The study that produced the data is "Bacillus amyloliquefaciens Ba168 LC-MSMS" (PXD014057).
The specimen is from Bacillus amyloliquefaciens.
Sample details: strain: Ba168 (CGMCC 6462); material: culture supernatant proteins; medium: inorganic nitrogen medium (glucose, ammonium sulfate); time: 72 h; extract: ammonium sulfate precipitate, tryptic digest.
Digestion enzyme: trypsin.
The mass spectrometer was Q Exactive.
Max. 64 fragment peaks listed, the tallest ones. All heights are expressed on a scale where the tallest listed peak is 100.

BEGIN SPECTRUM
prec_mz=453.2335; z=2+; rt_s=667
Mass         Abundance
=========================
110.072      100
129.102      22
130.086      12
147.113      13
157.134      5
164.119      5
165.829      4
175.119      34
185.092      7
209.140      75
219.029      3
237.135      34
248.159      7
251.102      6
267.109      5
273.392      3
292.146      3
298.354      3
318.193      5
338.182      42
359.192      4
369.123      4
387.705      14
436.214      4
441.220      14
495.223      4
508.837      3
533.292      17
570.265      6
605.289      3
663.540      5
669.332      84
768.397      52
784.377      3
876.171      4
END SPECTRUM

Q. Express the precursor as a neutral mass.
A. The calculation (m/z − 1.00728) × 2 returns 904.452 Da.

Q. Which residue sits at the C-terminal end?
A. R, arginine.

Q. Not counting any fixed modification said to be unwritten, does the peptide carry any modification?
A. No modifications to list.

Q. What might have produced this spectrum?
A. HVVEHER - 99%

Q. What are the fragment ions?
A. immonium H (110.072) | y1 (175.119) | a2 (209.140) | b2 (237.135) | int. EH (267.109) | b3-H2O (318.193) | y3 (441.220) | int. VEHE (495.223) | y4 (570.265) | y5 (669.332) | y6 (768.397)

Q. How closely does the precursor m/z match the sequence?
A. Calc. m/z 453.2330, error +1.0 ppm.

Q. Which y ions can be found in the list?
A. y1, y3, y4, y5 and y6.

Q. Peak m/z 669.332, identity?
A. The annotation at m/z 669.332 is y5, which stands for the last 5 residues (VEHER), charge 1+.